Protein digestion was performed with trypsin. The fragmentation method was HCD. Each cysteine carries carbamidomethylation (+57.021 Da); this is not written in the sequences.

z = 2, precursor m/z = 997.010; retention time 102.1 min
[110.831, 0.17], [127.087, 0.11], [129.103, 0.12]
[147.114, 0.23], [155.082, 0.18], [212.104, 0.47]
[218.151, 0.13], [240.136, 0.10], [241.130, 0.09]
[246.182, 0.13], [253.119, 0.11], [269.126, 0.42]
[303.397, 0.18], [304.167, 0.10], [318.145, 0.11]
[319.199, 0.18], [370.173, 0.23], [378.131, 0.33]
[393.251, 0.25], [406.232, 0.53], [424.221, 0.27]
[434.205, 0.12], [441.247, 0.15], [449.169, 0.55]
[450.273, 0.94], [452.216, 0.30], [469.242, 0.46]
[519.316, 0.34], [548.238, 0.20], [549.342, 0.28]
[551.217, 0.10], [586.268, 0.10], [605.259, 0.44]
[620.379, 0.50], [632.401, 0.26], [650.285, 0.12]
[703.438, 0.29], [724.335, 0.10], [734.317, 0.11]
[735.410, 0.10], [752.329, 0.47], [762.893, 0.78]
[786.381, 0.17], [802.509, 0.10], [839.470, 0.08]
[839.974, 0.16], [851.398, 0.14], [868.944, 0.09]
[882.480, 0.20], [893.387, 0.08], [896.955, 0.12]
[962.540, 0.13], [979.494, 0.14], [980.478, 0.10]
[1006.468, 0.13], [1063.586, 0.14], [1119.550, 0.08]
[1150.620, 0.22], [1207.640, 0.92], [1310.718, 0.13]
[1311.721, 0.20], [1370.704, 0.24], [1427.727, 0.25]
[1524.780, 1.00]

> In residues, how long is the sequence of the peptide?
Number of residues: 20.

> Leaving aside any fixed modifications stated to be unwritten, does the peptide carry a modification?
None.

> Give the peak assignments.
int. GP-CO 127.087 | y(1)-H2O+ 129.103 | y(1)+ 147.114 | int. GP 155.082 | int. PN 212.104 | y(2)+ 218.151 | b(3)-H2O+ 240.136 | int. GPN 269.126 | int. PGY 318.145 | y(3)+ 319.199 | int. TGPN 370.173 | y(4)+ 406.232 | a(5)+ 441.247 | b(5)-NH3+ 452.216 | b(5)+ 469.242 | y(5)+ 519.316 | int. PNPGYG 586.268 | y(6)+ 632.401 | y(7)+ 703.438 | y(15)++ 762.893 | b(8)+ 786.381 | y(8)+ 802.509 | y(18)++ 896.955 | y(9)+ 962.540 | y(10)+ 1063.586 | y(11)+ 1150.620 | y(12)+ 1207.640 | y(13)+ 1370.704 | y(14)+ 1427.727 | y(15)+ 1524.780

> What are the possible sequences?
VTGPNPGYGSTCVALLSTAK (prob. 0.99)